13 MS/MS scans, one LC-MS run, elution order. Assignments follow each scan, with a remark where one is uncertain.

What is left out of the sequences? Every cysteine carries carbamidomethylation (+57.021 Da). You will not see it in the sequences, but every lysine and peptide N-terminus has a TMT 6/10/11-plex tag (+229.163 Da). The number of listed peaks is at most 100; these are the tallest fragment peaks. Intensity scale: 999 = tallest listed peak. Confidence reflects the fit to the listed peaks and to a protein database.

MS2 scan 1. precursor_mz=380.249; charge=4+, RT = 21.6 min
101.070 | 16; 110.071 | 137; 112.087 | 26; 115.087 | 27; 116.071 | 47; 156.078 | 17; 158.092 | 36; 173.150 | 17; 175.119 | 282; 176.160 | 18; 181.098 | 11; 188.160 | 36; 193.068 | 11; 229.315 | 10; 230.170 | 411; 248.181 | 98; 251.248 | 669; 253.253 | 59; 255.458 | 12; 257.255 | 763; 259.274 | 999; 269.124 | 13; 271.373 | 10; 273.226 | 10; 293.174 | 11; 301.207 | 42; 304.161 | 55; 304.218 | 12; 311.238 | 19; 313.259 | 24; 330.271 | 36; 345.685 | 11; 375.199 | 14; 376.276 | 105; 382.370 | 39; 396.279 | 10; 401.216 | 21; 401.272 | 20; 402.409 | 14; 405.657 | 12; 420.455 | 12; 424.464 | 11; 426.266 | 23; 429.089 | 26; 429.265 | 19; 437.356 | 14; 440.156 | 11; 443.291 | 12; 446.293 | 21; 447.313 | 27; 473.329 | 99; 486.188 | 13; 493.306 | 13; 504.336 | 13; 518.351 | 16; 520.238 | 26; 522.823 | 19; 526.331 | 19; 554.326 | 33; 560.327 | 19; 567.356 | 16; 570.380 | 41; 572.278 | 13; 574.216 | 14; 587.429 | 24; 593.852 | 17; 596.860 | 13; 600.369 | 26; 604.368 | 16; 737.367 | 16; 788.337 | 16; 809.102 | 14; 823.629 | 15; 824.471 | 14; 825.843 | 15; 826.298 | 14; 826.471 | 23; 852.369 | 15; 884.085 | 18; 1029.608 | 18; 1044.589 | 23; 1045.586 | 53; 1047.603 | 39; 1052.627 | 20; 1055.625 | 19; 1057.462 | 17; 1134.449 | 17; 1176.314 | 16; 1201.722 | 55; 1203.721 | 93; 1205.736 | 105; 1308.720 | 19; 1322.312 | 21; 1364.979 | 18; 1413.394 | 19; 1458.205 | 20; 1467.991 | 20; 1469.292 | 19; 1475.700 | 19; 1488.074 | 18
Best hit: AQKKAER - 80%
Measured neutral mass: 1516.967 Da
Explained peaks: 101.070 Imm-Q; 112.087 Imm-R-NH3; 158.092 y1-NH3; 175.119 y1; 230.170 intact tag; 301.207 b1; 304.161 y2; 375.199 y3; 401.272 a2; 429.265 b2

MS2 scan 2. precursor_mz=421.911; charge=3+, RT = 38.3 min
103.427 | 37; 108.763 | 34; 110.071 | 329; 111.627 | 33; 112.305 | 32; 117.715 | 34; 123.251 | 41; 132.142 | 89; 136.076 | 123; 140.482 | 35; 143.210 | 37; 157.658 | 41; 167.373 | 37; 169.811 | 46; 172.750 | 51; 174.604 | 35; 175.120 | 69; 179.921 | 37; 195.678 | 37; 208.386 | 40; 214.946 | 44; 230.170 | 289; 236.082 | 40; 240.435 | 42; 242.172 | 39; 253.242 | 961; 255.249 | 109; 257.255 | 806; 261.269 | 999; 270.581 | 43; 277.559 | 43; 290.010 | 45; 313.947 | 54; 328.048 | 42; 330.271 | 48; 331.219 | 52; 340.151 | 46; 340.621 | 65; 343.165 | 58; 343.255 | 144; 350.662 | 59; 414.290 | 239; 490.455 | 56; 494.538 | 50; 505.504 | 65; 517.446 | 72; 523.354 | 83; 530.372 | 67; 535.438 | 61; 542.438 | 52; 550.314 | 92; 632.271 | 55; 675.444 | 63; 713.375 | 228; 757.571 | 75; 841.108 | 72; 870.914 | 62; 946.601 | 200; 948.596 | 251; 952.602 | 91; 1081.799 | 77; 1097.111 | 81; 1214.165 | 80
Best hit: no reliable match
Measured neutral mass: 1262.711 Da

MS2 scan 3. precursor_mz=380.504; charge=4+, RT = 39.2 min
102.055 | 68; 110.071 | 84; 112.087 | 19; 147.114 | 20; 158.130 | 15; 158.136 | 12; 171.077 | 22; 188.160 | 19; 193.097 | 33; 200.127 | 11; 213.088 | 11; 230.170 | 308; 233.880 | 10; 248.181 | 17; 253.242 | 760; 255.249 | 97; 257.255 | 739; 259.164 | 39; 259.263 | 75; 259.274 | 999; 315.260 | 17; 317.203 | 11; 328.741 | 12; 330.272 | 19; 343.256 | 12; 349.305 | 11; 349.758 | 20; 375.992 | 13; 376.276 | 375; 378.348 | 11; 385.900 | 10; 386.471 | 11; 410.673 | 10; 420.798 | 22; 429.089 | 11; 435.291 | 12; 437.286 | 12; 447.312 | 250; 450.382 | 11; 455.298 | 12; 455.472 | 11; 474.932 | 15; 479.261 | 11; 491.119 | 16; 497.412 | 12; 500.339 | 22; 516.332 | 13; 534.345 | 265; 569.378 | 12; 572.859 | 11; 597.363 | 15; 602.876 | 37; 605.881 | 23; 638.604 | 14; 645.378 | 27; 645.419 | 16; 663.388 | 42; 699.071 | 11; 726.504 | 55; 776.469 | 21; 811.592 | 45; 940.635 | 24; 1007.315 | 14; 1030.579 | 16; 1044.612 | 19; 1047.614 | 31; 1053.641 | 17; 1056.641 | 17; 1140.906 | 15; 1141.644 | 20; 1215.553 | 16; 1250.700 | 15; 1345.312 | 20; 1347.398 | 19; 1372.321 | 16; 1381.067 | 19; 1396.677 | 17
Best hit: KRLESAK - 95%
Theoretical neutral mass: 1517.9862 Da
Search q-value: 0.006
Measured neutral mass: 1517.987 Da
Order not shown by the fragments: K1-R2
Explained peaks: 102.055 Imm-E; 112.087 Imm-R-NH3; 230.170 intact tag; 259.164 y3-NH3++; 376.276 y1; 447.312 y2; 516.332 y3-H2O; 534.345 y3; 645.378 y4-H2O; 663.388 y4; 726.504 b2-NH3; 776.469 y5

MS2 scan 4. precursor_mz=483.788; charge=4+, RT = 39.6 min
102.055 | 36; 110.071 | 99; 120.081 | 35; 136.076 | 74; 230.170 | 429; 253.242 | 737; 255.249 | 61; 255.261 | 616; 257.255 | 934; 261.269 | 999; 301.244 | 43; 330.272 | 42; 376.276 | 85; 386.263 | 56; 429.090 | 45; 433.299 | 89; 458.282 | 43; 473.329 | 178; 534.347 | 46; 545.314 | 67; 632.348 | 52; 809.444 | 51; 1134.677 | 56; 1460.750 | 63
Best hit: VESSCGRPKPK - 90%
Theoretical neutral mass: 1931.1231 Da
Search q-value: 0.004
Protein's organism: Mytilus galloprovincialis
Measured neutral mass: 1931.123 Da
Order not shown by the fragments: V1-E2, C5-K9
Explained peaks: 102.055 Imm-E; 230.170 intact tag; 301.244 a1; 376.276 y1; 458.282 b2; 473.329 y2; 545.314 b3; 632.348 b4

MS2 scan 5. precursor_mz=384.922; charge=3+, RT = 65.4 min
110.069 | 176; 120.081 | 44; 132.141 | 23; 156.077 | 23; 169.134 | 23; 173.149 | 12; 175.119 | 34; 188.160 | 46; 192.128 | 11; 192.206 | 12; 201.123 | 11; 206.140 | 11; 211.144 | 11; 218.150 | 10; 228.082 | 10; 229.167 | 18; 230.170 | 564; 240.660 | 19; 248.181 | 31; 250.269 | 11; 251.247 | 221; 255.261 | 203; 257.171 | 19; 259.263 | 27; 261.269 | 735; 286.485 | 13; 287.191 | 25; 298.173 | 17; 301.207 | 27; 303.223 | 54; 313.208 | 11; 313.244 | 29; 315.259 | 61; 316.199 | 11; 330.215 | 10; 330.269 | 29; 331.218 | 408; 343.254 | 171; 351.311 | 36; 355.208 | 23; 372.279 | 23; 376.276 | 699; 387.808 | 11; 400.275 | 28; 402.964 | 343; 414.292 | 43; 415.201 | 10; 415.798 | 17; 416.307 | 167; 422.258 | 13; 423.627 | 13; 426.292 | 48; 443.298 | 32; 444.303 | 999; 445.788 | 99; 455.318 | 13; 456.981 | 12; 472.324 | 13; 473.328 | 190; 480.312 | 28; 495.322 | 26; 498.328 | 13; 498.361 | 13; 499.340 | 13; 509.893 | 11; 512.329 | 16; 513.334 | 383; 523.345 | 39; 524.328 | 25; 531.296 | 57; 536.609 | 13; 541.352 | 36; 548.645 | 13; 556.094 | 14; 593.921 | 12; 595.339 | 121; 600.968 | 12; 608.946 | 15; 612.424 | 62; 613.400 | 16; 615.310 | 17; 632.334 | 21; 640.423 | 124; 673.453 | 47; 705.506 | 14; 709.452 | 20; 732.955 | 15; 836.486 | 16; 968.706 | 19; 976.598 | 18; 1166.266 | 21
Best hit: unassigned
Measured neutral mass: 1151.744 Da

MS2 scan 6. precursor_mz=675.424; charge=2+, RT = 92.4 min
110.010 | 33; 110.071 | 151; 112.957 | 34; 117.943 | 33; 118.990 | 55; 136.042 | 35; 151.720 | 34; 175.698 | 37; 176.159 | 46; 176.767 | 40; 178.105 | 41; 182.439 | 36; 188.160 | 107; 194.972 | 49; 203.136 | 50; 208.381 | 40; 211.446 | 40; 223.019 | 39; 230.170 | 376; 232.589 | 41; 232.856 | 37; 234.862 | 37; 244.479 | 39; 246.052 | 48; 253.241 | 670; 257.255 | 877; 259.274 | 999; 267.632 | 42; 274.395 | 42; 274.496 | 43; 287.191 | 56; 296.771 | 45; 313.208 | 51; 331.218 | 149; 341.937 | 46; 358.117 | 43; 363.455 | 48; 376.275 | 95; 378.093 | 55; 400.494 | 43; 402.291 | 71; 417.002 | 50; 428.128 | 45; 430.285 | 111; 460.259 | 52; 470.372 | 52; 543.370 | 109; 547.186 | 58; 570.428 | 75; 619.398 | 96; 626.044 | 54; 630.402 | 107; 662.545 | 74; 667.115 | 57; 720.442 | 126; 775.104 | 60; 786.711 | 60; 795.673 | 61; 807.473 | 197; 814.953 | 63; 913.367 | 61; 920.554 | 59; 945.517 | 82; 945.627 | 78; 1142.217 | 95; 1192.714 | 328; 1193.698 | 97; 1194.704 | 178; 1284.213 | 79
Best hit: TVLSTGVSK - 90%
Theoretical neutral mass: 1348.8332 Da
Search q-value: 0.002
Protein's organism: Mytilus galloprovincialis
Measured neutral mass: 1348.833 Da
Order not shown by the fragments: G6-S8
Explained peaks: 230.170 intact tag; 331.218 b1; 376.275 y1; 402.291 a2; 430.285 b2; 543.370 b3; 619.398 y4; 630.402 b4; 720.442 y5; 807.473 y6; 920.554 y7

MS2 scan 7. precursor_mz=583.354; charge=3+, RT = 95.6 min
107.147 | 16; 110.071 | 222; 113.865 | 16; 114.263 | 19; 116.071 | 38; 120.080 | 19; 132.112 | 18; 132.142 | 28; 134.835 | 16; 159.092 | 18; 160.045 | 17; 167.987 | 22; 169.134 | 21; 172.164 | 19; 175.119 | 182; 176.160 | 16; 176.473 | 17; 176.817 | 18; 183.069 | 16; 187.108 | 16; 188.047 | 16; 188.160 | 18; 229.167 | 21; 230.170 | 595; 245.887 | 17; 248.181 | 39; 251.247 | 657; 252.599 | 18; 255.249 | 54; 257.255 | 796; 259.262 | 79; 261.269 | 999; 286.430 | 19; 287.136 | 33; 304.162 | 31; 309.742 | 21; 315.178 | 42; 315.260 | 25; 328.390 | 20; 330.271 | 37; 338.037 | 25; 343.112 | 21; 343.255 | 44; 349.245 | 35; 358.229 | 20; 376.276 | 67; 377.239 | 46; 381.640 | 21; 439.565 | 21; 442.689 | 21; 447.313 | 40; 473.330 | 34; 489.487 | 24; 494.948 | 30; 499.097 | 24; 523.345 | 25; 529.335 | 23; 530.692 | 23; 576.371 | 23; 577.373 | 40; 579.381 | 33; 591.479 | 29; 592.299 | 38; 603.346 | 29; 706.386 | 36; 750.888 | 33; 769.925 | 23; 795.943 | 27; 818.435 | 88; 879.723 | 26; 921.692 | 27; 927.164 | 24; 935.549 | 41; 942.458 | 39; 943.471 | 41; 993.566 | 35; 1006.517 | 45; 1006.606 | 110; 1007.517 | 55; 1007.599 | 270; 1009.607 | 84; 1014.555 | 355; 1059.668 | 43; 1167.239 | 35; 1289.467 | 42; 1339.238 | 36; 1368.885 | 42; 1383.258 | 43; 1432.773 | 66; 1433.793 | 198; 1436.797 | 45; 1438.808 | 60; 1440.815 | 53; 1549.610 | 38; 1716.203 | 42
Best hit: FKPVTNSVIER - 70%
Measured neutral mass: 1747.040 Da
Explained peaks: 120.080 Imm-F; 175.119 y1; 230.170 intact tag; 287.136 y2-NH3; 304.162 y2; 349.245 a1; 377.239 b1; 603.346 y5; 818.435 y7; 1014.555 y9

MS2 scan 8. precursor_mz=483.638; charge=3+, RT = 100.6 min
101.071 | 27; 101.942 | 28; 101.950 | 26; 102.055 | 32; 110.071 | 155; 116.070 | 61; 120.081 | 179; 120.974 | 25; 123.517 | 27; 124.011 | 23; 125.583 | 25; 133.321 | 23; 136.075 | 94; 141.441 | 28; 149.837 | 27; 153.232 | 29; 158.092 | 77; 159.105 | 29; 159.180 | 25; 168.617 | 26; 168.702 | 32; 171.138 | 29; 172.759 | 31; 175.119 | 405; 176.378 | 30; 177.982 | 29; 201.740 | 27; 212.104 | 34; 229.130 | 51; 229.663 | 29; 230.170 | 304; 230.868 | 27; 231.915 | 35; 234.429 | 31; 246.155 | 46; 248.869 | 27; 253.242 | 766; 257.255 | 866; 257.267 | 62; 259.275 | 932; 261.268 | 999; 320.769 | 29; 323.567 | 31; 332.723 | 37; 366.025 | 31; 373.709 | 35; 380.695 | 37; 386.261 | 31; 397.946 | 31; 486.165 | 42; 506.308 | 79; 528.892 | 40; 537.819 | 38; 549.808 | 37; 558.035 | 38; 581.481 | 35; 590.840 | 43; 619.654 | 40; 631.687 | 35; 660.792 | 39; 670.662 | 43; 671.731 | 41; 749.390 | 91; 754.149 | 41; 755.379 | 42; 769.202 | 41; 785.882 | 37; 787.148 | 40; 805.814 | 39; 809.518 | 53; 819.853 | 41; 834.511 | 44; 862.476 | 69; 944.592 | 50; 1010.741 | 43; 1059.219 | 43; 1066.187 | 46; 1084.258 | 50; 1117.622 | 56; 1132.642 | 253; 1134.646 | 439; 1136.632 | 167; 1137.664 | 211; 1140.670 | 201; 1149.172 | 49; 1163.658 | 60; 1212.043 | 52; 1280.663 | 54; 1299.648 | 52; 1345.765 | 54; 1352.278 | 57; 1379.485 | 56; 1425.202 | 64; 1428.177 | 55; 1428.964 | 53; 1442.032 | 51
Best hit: KLNEFLAR - 80%
Measured neutral mass: 1447.892 Da
Explained peaks: 102.055 Imm-E; 120.081 Imm-F; 158.092 y1-NH3; 175.119 y1; 229.130 y2-NH3; 230.170 intact tag; 246.155 y2; 506.308 y4; 749.390 y6; 862.476 y7

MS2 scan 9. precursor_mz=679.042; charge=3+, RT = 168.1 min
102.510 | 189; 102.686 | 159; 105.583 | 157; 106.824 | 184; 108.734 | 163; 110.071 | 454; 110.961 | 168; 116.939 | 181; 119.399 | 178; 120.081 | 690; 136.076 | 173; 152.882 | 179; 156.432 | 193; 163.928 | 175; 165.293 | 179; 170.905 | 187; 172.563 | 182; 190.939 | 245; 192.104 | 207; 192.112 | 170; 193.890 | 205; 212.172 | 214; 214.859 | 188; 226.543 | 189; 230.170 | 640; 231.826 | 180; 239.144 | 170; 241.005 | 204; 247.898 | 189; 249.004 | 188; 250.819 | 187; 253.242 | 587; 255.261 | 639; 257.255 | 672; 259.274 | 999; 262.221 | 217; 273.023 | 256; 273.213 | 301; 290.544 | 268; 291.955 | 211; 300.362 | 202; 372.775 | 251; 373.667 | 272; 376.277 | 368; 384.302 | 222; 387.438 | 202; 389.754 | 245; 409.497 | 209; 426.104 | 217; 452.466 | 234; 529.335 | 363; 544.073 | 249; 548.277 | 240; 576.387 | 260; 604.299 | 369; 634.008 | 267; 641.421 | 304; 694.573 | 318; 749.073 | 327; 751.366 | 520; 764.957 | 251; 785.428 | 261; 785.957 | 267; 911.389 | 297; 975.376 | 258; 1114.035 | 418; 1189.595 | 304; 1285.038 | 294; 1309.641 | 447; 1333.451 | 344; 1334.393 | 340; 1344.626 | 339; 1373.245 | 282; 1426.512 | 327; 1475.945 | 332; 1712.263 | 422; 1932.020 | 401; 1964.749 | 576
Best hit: AMDGFCPLGPAIVTK - 55%
Measured neutral mass: 2034.104 Da
Explained peaks: 120.081 Imm-F; 230.170 intact tag; 273.213 a1; 376.277 y1; 576.387 y3; 604.299 b4; 751.366 b5; 911.389 b6

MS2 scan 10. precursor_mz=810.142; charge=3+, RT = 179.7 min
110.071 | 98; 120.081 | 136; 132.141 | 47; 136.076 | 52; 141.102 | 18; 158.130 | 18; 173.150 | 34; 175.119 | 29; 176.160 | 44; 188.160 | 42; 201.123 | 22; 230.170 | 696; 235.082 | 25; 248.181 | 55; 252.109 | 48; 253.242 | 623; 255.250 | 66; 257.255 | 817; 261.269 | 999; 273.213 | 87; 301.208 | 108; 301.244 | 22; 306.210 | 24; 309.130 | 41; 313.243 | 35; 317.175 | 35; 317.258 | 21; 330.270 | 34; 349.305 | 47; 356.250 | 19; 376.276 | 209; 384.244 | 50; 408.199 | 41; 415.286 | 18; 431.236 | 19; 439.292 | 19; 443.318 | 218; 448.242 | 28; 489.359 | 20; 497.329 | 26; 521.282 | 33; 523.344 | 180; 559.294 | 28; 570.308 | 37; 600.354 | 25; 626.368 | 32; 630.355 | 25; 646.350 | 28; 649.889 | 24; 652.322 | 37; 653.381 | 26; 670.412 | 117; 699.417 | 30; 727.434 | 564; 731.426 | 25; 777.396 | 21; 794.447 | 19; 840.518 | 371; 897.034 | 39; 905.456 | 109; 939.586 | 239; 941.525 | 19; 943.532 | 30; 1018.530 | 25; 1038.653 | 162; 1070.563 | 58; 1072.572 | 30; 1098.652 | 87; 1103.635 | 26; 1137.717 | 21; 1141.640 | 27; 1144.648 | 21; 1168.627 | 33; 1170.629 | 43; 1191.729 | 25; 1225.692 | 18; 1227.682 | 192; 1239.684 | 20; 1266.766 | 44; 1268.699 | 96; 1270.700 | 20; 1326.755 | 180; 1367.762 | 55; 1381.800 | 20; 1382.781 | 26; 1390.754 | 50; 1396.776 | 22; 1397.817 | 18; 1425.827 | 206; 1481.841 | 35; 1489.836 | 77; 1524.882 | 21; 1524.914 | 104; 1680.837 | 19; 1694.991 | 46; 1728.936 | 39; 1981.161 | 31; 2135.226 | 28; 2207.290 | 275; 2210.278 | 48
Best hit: AM(+15.99)IEKDEVVVIGFFK - 99%
Theoretical neutral mass: 2427.4056 Da
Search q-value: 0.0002
Measured neutral mass: 2427.404 Da
Order not shown by the fragments: I3-K5
Explained peaks: 120.081 Imm-F; 230.170 intact tag; 273.213 a1; 301.208 b1; 376.276 y1; 384.244 b2-CH4SO; 448.242 b2; 497.329 b3-CH4SO; 523.344 y2; 626.368 b4-CH4SO; 646.350 b7++; 653.381 y3-NH3; 670.412 y3; 727.434 y4; 840.518 y5; 939.586 y6; 1038.653 y7; 1098.652 b6-CH4SO; 1137.717 y8; 1144.648 b6-H2O; 1266.766 y9; 1381.800 y10; 1390.754 b8; 1425.827 b9-CH4SO; 1489.836 b9; 1981.161 y13

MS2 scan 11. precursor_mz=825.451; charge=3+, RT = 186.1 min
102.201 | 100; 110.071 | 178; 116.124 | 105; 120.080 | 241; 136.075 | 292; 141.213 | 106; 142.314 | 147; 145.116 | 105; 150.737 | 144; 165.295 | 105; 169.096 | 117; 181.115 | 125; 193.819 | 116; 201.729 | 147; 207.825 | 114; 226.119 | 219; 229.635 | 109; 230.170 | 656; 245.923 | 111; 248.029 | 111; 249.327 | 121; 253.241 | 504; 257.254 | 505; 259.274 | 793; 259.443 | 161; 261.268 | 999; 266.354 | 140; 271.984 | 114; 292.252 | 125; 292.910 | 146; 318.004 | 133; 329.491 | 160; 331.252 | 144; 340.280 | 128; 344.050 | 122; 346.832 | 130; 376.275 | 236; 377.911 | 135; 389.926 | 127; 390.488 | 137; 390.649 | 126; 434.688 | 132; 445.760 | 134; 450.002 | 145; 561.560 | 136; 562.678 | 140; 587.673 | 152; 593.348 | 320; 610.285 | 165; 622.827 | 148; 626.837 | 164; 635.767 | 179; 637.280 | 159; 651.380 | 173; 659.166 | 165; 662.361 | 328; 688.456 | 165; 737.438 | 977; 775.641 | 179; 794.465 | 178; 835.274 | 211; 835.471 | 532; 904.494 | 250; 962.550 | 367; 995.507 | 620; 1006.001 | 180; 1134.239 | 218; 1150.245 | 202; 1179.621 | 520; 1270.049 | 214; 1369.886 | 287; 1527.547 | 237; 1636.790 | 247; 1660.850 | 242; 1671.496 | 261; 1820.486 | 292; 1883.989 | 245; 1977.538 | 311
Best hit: SLYLECLAIGYPQPTYK - 80%
Measured neutral mass: 2473.331 Da
Explained peaks: 136.075 Imm-Y; 230.170 intact tag; 376.275 y1; 593.348 b3; 737.438 y4; 835.471 b5; 962.550 y6; 995.507 b6; 1179.621 b8

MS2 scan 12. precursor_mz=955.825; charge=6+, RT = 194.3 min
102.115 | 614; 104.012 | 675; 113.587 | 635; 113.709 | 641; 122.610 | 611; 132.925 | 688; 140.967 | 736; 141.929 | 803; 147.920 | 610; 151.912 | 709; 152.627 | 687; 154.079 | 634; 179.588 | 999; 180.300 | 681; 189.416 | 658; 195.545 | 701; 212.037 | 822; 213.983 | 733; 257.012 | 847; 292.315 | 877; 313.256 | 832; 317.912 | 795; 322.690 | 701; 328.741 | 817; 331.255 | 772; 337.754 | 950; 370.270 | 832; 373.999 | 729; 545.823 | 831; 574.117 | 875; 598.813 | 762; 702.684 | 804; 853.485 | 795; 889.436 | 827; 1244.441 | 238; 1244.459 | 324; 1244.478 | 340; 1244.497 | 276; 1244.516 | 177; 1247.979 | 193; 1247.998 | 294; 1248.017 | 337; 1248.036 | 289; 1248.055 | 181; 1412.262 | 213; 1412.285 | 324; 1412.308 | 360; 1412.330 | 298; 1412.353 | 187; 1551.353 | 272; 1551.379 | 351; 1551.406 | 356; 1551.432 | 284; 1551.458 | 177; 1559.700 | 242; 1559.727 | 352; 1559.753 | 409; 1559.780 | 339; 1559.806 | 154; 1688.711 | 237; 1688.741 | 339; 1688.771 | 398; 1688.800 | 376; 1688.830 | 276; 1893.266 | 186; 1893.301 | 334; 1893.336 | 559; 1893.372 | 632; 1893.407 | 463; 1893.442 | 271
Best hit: no reliable match
Measured neutral mass: 5728.906 Da

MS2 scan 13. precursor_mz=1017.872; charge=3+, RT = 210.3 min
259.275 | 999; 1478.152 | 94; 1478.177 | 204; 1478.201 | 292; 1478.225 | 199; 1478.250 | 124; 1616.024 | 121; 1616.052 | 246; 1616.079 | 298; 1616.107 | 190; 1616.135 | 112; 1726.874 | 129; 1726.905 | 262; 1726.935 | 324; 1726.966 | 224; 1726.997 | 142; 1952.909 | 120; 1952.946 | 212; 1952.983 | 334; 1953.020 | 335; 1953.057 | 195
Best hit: no peptide assigned
Measured neutral mass: 3050.594 Da

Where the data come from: Biological source: Mytilus galloprovincialis. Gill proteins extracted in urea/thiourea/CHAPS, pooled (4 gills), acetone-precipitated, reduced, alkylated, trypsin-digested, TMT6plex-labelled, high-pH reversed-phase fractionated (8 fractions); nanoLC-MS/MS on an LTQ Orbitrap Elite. The sample: run type: fraction series; material: gills; mixed conditions: control, solvent control (acetone) and TDCPP 10 µg/L at 7 and 28 days; extract: high pH reversed-phase peptide fraction; fraction: fraction 7. Protease: trypsin. The measurements were made on LTQ Orbitrap Elite.